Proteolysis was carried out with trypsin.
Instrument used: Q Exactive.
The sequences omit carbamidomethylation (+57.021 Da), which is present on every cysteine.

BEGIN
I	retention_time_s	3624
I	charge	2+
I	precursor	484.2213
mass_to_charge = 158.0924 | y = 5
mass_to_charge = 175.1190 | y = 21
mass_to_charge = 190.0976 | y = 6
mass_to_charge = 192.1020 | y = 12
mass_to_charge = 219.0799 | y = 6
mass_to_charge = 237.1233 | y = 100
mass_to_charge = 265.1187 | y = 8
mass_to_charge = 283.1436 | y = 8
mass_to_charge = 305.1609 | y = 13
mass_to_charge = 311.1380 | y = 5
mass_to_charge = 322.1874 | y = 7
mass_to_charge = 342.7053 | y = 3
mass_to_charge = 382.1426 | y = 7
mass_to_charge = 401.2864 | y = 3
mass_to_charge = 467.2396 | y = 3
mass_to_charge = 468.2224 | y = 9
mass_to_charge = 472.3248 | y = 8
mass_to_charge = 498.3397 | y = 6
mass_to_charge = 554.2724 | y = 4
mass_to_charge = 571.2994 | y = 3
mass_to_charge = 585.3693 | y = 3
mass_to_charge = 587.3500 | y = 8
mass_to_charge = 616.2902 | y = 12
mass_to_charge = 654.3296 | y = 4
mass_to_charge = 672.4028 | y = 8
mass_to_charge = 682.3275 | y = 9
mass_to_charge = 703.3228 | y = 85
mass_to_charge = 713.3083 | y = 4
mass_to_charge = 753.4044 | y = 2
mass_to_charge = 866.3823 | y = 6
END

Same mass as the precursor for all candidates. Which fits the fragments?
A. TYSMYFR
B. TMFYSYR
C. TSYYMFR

A. b and y ion matches: 6 for A, 2 for B and 4 for C.

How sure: firm, 99%
Identified fragments: 175.1190 (y1) | 322.1874 (y2) | 616.2902 (y4) | 703.3228 (y5) | 866.3823 (y6) | 265.1187 (b2) | 158.0924 (y1-17) | 305.1609 (y2-17) | 467.2396 (y3-18) | 468.2224 (y3-17) | 237.1233 (a2) | 219.0799 (int(SM)) | 283.1436 (int(YF-28)) | 311.1380 (int(YF)) | 382.1426 (int(YSM))